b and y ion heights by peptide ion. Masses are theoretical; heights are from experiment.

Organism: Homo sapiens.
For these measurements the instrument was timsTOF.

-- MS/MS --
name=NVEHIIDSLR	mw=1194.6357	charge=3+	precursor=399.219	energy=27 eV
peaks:
MZ = 288.203 | relInt = 50 | ion = y2,
MZ = 375.235 | relInt = 63 | ion = y3,
MZ = 427.248 | relInt = 40 | ion = y7++,
MZ = 480.220 | relInt = 17 | ion = b4,
MZ = 490.262 | relInt = 69 | ion = y4,
MZ = 491.769 | relInt = 79 | ion = y8++,
MZ = 603.346 | relInt = 100 | ion = y5,
MZ = 716.430 | relInt = 46 | ion = y6,
MZ = 853.489 | relInt = 34 | ion = y7

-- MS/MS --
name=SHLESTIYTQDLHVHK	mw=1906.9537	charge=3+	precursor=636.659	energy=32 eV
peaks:
MZ = 225.098 | relInt = 55 | ion = b2,
MZ = 284.172 | relInt = 44 | ion = y2,
MZ = 317.195 | relInt = 81 | ion = y5++,
MZ = 338.182 | relInt = 27 | ion = b3,
MZ = 383.240 | relInt = 32 | ion = y3,
MZ = 438.738 | relInt = 87 | ion = y7++,
MZ = 467.225 | relInt = 29 | ion = b4,
MZ = 489.262 | relInt = 85 | ion = y8++,
MZ = 520.299 | relInt = 37 | ion = y4,
MZ = 554.257 | relInt = 19 | ion = b5,
MZ = 570.793 | relInt = 100 | ion = y9++,
MZ = 580.783 | relInt = 19 | ion = b10++,
MZ = 633.383 | relInt = 54 | ion = y5,
MZ = 638.296 | relInt = 20 | ion = b11++,
MZ = 655.305 | relInt = 78 | ion = b6,
MZ = 677.859 | relInt = 41 | ion = y11++,
MZ = 721.375 | relInt = 61 | ion = y12++,
MZ = 748.410 | relInt = 63 | ion = y6,
MZ = 768.389 | relInt = 53 | ion = b7,
MZ = 785.897 | relInt = 30 | ion = y13++,
MZ = 812.902 | relInt = 37 | ion = b14++,
MZ = 842.439 | relInt = 39 | ion = y14++,
MZ = 876.469 | relInt = 47 | ion = y7,
MZ = 931.452 | relInt = 51 | ion = b8,
MZ = 977.516 | relInt = 39 | ion = y8,
MZ = 1032.500 | relInt = 19 | ion = b9,
MZ = 1140.580 | relInt = 40 | ion = y9

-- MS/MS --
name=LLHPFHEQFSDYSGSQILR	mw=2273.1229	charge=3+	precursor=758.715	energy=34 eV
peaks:
MZ = 364.234 | relInt = 35 | ion = b3,
MZ = 501.761 | relInt = 84 | ion = b8++,
MZ = 529.346 | relInt = 67 | ion = y4,
MZ = 575.296 | relInt = 71 | ion = b9++,
MZ = 616.378 | relInt = 60 | ion = y5,
MZ = 673.399 | relInt = 65 | ion = y6,
MZ = 676.325 | relInt = 68 | ion = b11++,
MZ = 757.857 | relInt = 20 | ion = b12++,
MZ = 760.431 | relInt = 54 | ion = y7,
MZ = 801.373 | relInt = 59 | ion = b13++,
MZ = 873.400 | relInt = 43 | ion = b15++,
MZ = 907.429 | relInt = 73 | ion = y15++,
MZ = 923.495 | relInt = 61 | ion = y8,
MZ = 937.429 | relInt = 100 | ion = b16++,
MZ = 955.955 | relInt = 81 | ion = y16++,
MZ = 1038.521 | relInt = 38 | ion = y9,
MZ = 1351.643 | relInt = 36 | ion = b11

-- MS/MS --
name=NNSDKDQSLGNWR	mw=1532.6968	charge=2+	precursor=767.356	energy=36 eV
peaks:
MZ = 361.198 | relInt = 21 | ion = y2,
MZ = 431.152 | relInt = 49 | ion = b4,
MZ = 475.241 | relInt = 60 | ion = y3,
MZ = 532.263 | relInt = 100 | ion = y4,
MZ = 559.247 | relInt = 47 | ion = b5,
MZ = 645.347 | relInt = 41 | ion = y5,
MZ = 674.274 | relInt = 50 | ion = b6,
MZ = 732.379 | relInt = 19 | ion = y6,
MZ = 802.333 | relInt = 35 | ion = b7,
MZ = 860.437 | relInt = 31 | ion = y7,
MZ = 975.464 | relInt = 25 | ion = y8,
MZ = 1103.559 | relInt = 24 | ion = y9,
MZ = 1218.586 | relInt = 42 | ion = y10

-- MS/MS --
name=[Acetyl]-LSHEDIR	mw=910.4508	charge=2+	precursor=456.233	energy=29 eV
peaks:
MZ = 243.134 | relInt = 16 | ion = b2,
MZ = 380.193 | relInt = 12 | ion = b3,
MZ = 403.230 | relInt = 22 | ion = y3,
MZ = 509.235 | relInt = 18 | ion = b4,
MZ = 532.273 | relInt = 100 | ion = y4,
MZ = 624.262 | relInt = 22 | ion = b5,
MZ = 669.331 | relInt = 87 | ion = y5,
MZ = 737.346 | relInt = 20 | ion = b6

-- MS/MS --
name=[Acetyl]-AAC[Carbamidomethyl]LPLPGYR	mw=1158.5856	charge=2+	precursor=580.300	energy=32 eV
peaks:
MZ = 345.123 | relInt = 16 | ion = b3,
MZ = 395.204 | relInt = 30 | ion = y3,
MZ = 458.207 | relInt = 43 | ion = b4,
MZ = 492.257 | relInt = 22 | ion = y4,
MZ = 605.341 | relInt = 31 | ion = y5,
MZ = 702.393 | relInt = 100 | ion = y6,
MZ = 815.477 | relInt = 26 | ion = y7,
MZ = 975.508 | relInt = 13 | ion = y8

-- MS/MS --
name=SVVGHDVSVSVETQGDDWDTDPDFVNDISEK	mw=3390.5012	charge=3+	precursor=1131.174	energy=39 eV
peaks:
MZ = 353.174 | relInt = 77 | ion = y6++,
MZ = 363.187 | relInt = 57 | ion = y3,
MZ = 591.298 | relInt = 31 | ion = y5,
MZ = 639.796 | relInt = 38 | ion = y11++,
MZ = 690.320 | relInt = 50 | ion = y12++,
MZ = 705.341 | relInt = 77 | ion = y6,
MZ = 741.365 | relInt = 66 | ion = b15++,
MZ = 798.879 | relInt = 87 | ion = b16++,
MZ = 804.410 | relInt = 65 | ion = y7,
MZ = 880.452 | relInt = 43 | ion = b9,
MZ = 949.432 | relInt = 55 | ion = b18++,
MZ = 951.478 | relInt = 57 | ion = y8,
MZ = 1006.945 | relInt = 55 | ion = b19++,
MZ = 1048.440 | relInt = 93 | ion = y18++,
MZ = 1057.469 | relInt = 58 | ion = b20++,
MZ = 1098.964 | relInt = 52 | ion = y19++,
MZ = 1114.983 | relInt = 52 | ion = b21++,
MZ = 1163.485 | relInt = 58 | ion = y20++,
MZ = 1163.558 | relInt = 83 | ion = y10,
MZ = 1213.019 | relInt = 85 | ion = y21++,
MZ = 1278.585 | relInt = 40 | ion = y11,
MZ = 1294.557 | relInt = 52 | ion = b24++,
MZ = 1344.091 | relInt = 100 | ion = b25++,
MZ = 1379.633 | relInt = 49 | ion = y12,
MZ = 1494.659 | relInt = 40 | ion = y13

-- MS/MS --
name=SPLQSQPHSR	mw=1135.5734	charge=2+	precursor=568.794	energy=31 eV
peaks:
MZ = 298.176 | relInt = 31 | ion = b3,
MZ = 399.210 | relInt = 68 | ion = y3,
MZ = 426.235 | relInt = 89 | ion = b4,
MZ = 496.263 | relInt = 86 | ion = y4,
MZ = 513.267 | relInt = 45 | ion = b5,
MZ = 624.321 | relInt = 30 | ion = y5,
MZ = 641.325 | relInt = 20 | ion = b6,
MZ = 711.353 | relInt = 100 | ion = y6,
MZ = 839.412 | relInt = 79 | ion = y7,
MZ = 875.437 | relInt = 31 | ion = b8,
MZ = 952.496 | relInt = 48 | ion = y8

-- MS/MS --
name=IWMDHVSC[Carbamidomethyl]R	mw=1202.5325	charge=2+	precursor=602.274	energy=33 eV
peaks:
MZ = 300.171 | relInt = 20 | ion = b2,
MZ = 335.150 | relInt = 21 | ion = y2,
MZ = 422.182 | relInt = 47 | ion = y3,
MZ = 521.250 | relInt = 73 | ion = y4,
MZ = 546.238 | relInt = 32 | ion = b4,
MZ = 658.309 | relInt = 28 | ion = y5,
MZ = 683.297 | relInt = 26 | ion = b5,
MZ = 773.336 | relInt = 53 | ion = y6,
MZ = 782.365 | relInt = 17 | ion = b6,
MZ = 869.397 | relInt = 10 | ion = b7,
MZ = 904.376 | relInt = 100 | ion = y7,
MZ = 1090.456 | relInt = 9 | ion = y8

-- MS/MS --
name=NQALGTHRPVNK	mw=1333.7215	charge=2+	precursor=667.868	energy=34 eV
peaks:
MZ = 613.378 | relInt = 62 | ion = y5,
MZ = 908.506 | relInt = 94 | ion = y8,
MZ = 975.512 | relInt = 41 | ion = b9,
MZ = 1021.590 | relInt = 44 | ion = y9,
MZ = 1092.627 | relInt = 100 | ion = y10

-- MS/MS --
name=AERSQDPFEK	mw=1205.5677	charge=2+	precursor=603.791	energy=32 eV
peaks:
MZ = 276.155 | relInt = 72 | ion = y2,
MZ = 423.224 | relInt = 95 | ion = y3,
MZ = 520.277 | relInt = 50 | ion = y4,
MZ = 572.279 | relInt = 41 | ion = b5,
MZ = 687.306 | relInt = 36 | ion = b6,
MZ = 931.427 | relInt = 100 | ion = b8,
MZ = 1060.469 | relInt = 37 | ion = b9

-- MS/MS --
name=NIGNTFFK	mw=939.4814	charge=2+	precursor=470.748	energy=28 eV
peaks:
MZ = 228.134 | relInt = 12 | ion = b2,
MZ = 294.181 | relInt = 9 | ion = y2,
MZ = 441.250 | relInt = 37 | ion = y3,
MZ = 500.246 | relInt = 9 | ion = b5,
MZ = 542.297 | relInt = 18 | ion = y4,
MZ = 647.315 | relInt = 7 | ion = b6,
MZ = 656.340 | relInt = 20 | ion = y5,
MZ = 713.362 | relInt = 100 | ion = y6,
MZ = 826.446 | relInt = 10 | ion = y7

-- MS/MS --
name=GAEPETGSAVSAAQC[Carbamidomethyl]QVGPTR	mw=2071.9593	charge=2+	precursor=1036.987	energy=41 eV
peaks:
MZ = 276.167 | relInt = 42 | ion = y2,
MZ = 430.241 | relInt = 65 | ion = y4,
MZ = 484.204 | relInt = 40 | ion = b5,
MZ = 529.309 | relInt = 100 | ion = y5,
MZ = 585.251 | relInt = 60 | ion = b6,
MZ = 657.368 | relInt = 29 | ion = y6,
MZ = 729.305 | relInt = 59 | ion = b8,
MZ = 800.342 | relInt = 43 | ion = b9,
MZ = 817.398 | relInt = 75 | ion = y7,
MZ = 899.411 | relInt = 56 | ion = b10,
MZ = 945.457 | relInt = 72 | ion = y8,
MZ = 986.443 | relInt = 39 | ion = b11,
MZ = 1016.494 | relInt = 61 | ion = y9,
MZ = 1057.480 | relInt = 23 | ion = b12,
MZ = 1087.531 | relInt = 20 | ion = y10,
MZ = 1128.517 | relInt = 30 | ion = b13,
MZ = 1174.563 | relInt = 50 | ion = y11,
MZ = 1256.575 | relInt = 52 | ion = b14,
MZ = 1273.632 | relInt = 74 | ion = y12,
MZ = 1431.701 | relInt = 40 | ion = y14,
MZ = 1544.665 | relInt = 49 | ion = b16,
MZ = 1589.770 | relInt = 22 | ion = y16,
MZ = 1643.733 | relInt = 33 | ion = b17

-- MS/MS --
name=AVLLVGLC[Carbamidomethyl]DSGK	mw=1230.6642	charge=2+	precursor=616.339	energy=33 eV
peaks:
MZ = 284.197 | relInt = 93 | ion = b3,
MZ = 397.281 | relInt = 42 | ion = b4,
MZ = 553.371 | relInt = 53 | ion = b6,
MZ = 566.224 | relInt = 38 | ion = y5,
MZ = 679.308 | relInt = 42 | ion = y6,
MZ = 736.329 | relInt = 100 | ion = y7,
MZ = 835.398 | relInt = 26 | ion = y8,
MZ = 948.482 | relInt = 91 | ion = y9,
MZ = 1061.566 | relInt = 36 | ion = y10